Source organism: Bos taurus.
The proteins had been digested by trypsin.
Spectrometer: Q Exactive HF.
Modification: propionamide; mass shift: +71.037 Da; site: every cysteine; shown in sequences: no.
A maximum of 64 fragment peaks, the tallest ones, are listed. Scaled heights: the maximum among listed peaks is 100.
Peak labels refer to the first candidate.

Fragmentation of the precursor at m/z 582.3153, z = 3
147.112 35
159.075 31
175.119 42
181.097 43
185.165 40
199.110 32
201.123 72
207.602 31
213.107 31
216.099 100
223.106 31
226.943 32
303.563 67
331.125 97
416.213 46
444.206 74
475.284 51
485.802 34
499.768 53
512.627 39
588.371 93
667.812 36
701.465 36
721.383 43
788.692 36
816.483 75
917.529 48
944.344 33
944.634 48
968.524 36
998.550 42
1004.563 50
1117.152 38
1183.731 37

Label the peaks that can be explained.
y1 +K = 147.11, y4 +NTL = 475.28, y5 +I = 588.37, y6 +I = 701.47, y7 +D = 816.48, y8 +T = 917.53, y9 +S = 1004.56, b2 +SQ = 216.10, b3 +D = 331.13, b4 +I = 444.21, a4 = 416.21, int(TV) = 201.12

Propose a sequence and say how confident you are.
SQDIPTVSTDIINTLK 0.99